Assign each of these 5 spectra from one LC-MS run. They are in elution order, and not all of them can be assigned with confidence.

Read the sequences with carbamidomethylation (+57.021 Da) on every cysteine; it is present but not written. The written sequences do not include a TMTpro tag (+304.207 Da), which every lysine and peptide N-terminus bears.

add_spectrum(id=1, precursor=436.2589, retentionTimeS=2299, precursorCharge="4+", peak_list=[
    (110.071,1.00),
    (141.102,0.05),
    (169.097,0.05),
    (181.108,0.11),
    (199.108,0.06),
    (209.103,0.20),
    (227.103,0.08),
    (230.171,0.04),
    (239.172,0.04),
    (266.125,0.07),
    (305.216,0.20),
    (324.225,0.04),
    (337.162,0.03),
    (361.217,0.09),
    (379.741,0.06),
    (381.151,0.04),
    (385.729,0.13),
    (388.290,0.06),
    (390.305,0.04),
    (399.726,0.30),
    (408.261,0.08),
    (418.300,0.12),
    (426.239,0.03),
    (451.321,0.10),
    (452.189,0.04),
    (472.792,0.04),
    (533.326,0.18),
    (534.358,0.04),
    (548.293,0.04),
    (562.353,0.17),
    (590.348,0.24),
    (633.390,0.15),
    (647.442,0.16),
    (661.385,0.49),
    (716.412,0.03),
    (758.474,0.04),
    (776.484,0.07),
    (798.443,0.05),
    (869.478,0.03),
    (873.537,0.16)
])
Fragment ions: 110.071 = immonium H | 141.102 = AP-CO internal | 169.097 = AP internal | 181.108 = AH-CO internal | 199.108 = PE-CO internal | 209.103 = AH internal | 227.103 = PE internal | 266.125 = GAH internal | 305.216 = cleaved tag | 324.225 = y3++ | 337.162 = GAHA internal | 361.217 = y7+++ | 379.741 = y4-H2O++ | 381.151 = DGAH internal | 390.305 = a1 | 399.726 = b5++ | 418.300 = b1 | 426.239 = b6-H2O++ | 451.321 = y1 | 472.792 = y6++ | 533.326 = b2 | 534.358 = y2 | 548.293 = b8++ | 562.353 = a3 | 590.348 = b3 | 633.390 = a4 | 647.442 = y3 | 661.385 = b4 | 758.474 = y4-H2O | 776.484 = y4 | 798.443 = b5 | 869.478 = b6 | 873.537 = y5
Possible sequences:
- LDGAHAPELT(-h2o)K	90%

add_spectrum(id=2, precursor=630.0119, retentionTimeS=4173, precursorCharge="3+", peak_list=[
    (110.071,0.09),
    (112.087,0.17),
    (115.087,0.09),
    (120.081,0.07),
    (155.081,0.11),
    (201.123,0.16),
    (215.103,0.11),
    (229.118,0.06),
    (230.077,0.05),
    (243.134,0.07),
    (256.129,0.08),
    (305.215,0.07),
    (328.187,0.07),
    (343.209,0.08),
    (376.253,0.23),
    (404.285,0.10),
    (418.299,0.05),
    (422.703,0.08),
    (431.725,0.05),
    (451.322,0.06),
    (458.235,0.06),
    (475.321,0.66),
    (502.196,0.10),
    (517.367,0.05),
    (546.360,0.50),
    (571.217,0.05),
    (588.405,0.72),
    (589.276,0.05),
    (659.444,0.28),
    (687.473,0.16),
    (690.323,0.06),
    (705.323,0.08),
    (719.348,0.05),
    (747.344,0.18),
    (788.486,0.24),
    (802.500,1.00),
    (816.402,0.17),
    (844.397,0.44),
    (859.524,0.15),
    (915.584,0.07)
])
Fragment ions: 112.087 = immonium R-NH3 | 155.081 = PG internal | 201.123 = DL-CO internal | 215.103 = VD internal | 229.118 = DL internal | 243.134 = LE internal | 256.129 = PGT internal | 305.215 = cleaved tag | 328.187 = LVD internal | 343.209 = y3 | 376.253 = b1 | 422.703 = y8++ | 458.235 = y4 | 475.321 = b2 | 502.196 = PGTMD internal | 571.217 = PGTMDS(-h2o) internal | 588.405 = b3 | 589.276 = y5 | 687.473 = b4 | 690.323 = y6 | 747.344 = y7 | 802.500 = b5 | 844.397 = y8 | 915.584 = b6
Possible sequences:
- AVLVDLEPGTMDS(-h2o)VR	80%
- AVLVDLEPGTMD(-h2o)SVR	5%
The site of the modification is ambiguous.

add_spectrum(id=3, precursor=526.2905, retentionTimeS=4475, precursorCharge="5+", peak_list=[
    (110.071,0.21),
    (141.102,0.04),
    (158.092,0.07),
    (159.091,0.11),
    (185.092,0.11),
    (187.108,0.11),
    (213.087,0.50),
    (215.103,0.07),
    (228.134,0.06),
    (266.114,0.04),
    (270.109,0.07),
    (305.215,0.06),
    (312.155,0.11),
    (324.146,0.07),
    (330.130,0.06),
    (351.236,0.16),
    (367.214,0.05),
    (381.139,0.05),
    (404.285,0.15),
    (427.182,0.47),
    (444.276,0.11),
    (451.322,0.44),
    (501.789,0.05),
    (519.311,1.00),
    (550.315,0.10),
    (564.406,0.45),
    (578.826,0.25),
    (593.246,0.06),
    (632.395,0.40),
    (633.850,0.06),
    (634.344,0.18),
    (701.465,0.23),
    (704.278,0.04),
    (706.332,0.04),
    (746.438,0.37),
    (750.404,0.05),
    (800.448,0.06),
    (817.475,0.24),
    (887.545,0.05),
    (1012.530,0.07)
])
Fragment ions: 110.071 = immonium H | 159.091 = immonium W | 185.092 = PD-CO internal | 187.108 = DV-CO internal | 213.087 = PD internal | 215.103 = DV internal | 228.134 = IN internal | 270.109 = GPD internal | 305.215 = cleaved tag | 312.155 = PDV internal | 324.146 = WH internal | 330.130 = DVD internal | 351.236 = y3++ | 367.214 = y6+++ | 404.285 = b1 | 427.182 = PDVD internal | 444.276 = y4++ | 451.322 = y1 | 501.789 = y5++ | 519.311 = b2 | 550.315 = y6++ | 564.406 = y2 | 578.826 = y7++ | 632.395 = b3 | 633.850 = y8-H2O++ | 634.344 = y8-NH3++ | 701.465 = y3 | 746.438 = b4 | 800.448 = b5-NH3 | 817.475 = b5 | 887.545 = y4 | 1012.530 = b7-NH3
Possible sequences:
- VDINAPDVDVQGPDWHLK via the M+1 peak	98%

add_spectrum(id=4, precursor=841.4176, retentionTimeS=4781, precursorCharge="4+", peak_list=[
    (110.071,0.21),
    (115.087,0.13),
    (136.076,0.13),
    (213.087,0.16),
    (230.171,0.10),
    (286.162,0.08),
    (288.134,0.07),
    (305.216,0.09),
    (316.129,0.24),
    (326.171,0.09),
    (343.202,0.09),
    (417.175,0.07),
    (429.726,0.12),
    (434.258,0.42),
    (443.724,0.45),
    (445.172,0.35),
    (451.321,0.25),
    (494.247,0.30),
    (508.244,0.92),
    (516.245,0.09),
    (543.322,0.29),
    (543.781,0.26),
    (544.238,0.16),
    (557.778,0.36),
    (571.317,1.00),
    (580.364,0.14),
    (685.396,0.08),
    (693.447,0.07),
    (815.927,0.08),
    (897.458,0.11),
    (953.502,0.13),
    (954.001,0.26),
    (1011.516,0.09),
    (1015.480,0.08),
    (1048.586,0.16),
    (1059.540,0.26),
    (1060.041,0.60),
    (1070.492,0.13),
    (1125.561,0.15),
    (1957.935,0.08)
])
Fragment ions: 110.071 = immonium H | 136.076 = immonium Y | 213.087 = PD internal | 286.162 = b2++ | 288.134 = PW(diox)-CO internal | 305.216 = cleaved tag | 316.129 = PW(diox) internal | 326.171 = PDL internal | 434.258 = b1 | 443.724 = b4++ | 445.172 = PW(diox)E internal | 451.321 = y1 | 508.244 = b5++ | 543.322 = a2 | 544.238 = PW(diox)EV internal | 557.778 = b6++ | 571.317 = b2 | 580.364 = y2 | 693.447 = y3 | 953.502 = y12++ | 954.001 = y12++ iso1 | 1015.480 = b5 | 1048.586 = y6 | 1059.540 = y14++ | 1060.041 = y14++ iso1
Possible sequences:
- EHPW(diox)EVMPDLYFYRDPEEIEK	85%

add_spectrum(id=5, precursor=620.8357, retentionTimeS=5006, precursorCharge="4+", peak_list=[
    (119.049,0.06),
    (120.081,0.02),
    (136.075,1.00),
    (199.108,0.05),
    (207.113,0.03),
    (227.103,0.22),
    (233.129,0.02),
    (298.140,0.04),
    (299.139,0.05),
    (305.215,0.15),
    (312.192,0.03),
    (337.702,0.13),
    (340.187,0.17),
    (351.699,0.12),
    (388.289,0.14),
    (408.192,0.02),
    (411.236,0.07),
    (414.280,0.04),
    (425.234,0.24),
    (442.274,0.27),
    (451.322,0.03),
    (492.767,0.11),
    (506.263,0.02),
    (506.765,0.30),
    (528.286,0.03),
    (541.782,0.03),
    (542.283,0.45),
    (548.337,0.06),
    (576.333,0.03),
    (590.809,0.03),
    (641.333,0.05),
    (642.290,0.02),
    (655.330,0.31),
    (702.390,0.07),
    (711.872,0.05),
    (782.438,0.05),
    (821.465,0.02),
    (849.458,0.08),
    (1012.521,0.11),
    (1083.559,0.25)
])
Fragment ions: 120.081 = immonium F | 136.075 = immonium Y | 199.108 = PE-CO internal | 227.103 = PE internal | 298.140 = APE internal | 305.215 = cleaved tag | 340.187 = PEL internal | 351.699 = b3++ | 408.192 = PYF internal | 414.280 = a1 | 425.234 = b4++ | 442.274 = b1 | 451.322 = y1 | 506.765 = b5++ | 542.283 = b6++ | 548.337 = y2 | 590.809 = b7++ | 642.290 = PYFYA internal | 655.330 = b8++ | 702.390 = b3 | 711.872 = b9++ | 782.438 = y4 | 821.465 = a4 | 849.458 = b4 | 1012.521 = b5 | 1083.559 = b6
Possible sequences:
- HPYFYAPELLYYAN(-nh3)K	75%

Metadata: The sample material stems from Homo sapiens. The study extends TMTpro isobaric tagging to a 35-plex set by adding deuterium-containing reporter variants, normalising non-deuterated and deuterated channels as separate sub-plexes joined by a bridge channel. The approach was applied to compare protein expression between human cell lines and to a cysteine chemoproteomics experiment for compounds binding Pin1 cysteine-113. Sample conditions: material: cells. enzyme=trypsin. Fragmented by HCD.